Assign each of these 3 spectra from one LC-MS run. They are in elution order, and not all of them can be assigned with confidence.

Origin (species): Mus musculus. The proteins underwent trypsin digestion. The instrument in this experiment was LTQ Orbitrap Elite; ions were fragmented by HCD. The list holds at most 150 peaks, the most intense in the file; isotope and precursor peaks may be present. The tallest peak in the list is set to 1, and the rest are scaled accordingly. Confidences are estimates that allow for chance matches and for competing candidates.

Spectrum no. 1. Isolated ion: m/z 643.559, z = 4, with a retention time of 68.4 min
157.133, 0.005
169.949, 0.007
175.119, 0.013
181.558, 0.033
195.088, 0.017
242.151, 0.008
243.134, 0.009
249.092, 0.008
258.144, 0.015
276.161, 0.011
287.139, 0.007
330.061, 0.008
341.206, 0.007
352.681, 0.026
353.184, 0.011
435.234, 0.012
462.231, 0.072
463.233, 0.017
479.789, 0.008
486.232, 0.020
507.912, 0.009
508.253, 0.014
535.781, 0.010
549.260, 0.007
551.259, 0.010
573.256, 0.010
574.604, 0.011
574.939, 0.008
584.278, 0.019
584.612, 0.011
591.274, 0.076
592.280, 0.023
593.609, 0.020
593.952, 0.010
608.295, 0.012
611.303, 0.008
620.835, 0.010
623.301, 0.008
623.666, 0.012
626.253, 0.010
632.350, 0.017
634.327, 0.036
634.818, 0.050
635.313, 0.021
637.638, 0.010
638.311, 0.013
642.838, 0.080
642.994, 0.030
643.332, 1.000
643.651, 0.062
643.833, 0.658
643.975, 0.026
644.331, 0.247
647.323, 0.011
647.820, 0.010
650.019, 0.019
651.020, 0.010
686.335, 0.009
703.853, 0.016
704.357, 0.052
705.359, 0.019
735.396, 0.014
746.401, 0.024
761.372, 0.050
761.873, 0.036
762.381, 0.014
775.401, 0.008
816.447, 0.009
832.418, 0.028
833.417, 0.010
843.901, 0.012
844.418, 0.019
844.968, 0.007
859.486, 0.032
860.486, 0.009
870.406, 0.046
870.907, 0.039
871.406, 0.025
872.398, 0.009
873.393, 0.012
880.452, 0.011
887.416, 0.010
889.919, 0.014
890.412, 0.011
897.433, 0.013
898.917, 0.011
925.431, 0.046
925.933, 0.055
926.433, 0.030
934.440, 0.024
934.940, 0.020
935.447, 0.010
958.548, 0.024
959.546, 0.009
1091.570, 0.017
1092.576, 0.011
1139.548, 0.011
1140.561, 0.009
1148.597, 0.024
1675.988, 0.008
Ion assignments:
175.12: y1
242.15: int GAL
243.13: int LE
287.14: y5-H2O++
352.68: y6++
353.18: y6++ iso1
462.23: y4
463.23: y4 iso1
507.91: b13+++
573.26: y5-H2O
591.27: y5
592.28: y5 iso1
623.30: b16+++
638.31: b11-H2O++
647.32: b11++
647.82: b11++ iso1
703.85: b12++
704.36: y6
705.36: y6 iso1
761.37: b13++
761.87: b13++ iso1
762.38: b13++ iso2
775.40: y7
832.42: y8
833.42: y8 iso1
870.41: b14++
870.91: b14++ iso1
871.41: b14++ iso2
889.92: b15-H2O++
898.92: b15++
925.43: b16-H2O++
925.93: b16-H2O++ iso1
926.43: b16-H2O++ iso2
934.44: b16++
934.94: b16++ iso1
935.45: b16++ iso2
Plausible peptides: {"YPALHKPENQDIDW[Dioxidation]GALEGETR": "40%"}

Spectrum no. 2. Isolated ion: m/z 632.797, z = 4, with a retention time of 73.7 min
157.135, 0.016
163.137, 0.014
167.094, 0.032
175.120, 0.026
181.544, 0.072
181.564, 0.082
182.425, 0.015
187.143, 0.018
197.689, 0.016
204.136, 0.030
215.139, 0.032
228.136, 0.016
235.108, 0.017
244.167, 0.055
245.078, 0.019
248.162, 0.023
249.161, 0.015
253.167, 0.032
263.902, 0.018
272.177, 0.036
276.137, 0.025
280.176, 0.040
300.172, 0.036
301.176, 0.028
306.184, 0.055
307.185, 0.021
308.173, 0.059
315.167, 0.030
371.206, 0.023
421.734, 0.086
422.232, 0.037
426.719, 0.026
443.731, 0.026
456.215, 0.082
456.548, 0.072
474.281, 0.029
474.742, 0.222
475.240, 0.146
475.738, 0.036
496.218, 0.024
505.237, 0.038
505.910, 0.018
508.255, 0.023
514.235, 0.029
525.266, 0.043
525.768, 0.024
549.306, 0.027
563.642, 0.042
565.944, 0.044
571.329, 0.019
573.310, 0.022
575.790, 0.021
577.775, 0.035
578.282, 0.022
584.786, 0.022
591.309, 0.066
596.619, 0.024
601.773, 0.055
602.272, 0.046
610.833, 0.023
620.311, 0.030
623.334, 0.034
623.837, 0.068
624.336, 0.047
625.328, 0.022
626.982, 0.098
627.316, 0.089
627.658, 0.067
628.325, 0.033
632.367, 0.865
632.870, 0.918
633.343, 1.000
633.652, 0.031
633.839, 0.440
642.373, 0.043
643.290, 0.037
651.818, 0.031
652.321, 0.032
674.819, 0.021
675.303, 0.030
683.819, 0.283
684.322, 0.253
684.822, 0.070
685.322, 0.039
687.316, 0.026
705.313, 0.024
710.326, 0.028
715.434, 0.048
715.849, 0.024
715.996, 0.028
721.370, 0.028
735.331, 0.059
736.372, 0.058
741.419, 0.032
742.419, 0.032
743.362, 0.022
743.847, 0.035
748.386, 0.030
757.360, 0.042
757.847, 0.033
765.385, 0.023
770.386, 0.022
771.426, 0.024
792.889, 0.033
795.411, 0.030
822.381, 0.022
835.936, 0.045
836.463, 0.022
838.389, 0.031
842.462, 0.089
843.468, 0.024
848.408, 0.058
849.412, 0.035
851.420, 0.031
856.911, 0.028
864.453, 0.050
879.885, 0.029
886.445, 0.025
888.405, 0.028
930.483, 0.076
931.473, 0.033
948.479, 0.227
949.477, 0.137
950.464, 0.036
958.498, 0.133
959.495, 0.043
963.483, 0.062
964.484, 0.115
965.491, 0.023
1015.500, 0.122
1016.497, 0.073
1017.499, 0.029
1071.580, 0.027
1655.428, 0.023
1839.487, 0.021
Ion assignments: none made
Plausible peptides: unassigned

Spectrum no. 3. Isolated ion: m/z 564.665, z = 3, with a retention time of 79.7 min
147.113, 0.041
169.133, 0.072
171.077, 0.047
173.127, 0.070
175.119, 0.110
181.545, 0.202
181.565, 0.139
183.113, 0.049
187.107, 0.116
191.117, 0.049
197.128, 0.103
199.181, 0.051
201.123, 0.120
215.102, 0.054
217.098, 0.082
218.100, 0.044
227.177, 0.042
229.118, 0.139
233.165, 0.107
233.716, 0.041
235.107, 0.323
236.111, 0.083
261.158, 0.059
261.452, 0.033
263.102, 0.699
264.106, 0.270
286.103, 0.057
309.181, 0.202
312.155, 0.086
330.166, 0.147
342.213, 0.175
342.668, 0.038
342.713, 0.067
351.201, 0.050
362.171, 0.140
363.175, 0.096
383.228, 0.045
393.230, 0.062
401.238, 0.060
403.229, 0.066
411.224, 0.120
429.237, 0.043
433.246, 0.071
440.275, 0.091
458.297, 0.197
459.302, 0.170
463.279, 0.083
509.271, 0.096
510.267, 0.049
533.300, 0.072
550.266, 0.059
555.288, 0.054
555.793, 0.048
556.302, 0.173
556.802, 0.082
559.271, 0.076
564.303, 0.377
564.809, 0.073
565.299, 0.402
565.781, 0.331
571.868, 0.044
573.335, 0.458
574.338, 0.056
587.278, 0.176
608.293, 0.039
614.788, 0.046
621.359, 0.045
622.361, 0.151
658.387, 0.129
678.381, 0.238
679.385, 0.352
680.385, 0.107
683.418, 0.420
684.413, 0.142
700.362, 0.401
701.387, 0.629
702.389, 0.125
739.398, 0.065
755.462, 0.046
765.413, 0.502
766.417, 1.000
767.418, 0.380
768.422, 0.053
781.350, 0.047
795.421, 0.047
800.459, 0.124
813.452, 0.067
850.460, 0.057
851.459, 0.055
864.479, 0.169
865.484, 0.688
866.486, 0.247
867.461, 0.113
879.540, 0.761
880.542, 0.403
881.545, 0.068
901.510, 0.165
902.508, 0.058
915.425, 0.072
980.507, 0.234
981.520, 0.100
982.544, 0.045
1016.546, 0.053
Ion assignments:
175.12: y1
342.21: y6++
342.71: y6++ iso1
440.28: y8++
587.28: b5
683.42: y6
700.36: b6
701.39: b13-NH3++
813.45: b7
879.54: y8
880.54: y8 iso1
881.55: y8 iso2
Plausible peptides: {"TK[Carbamidomethyl]DGQILPVPNVVVR": "20%", "TKD[Carbamidomethyl]GQILPVPNVVVR": "10%"}
Positional isomers that this scan does not fully resolve.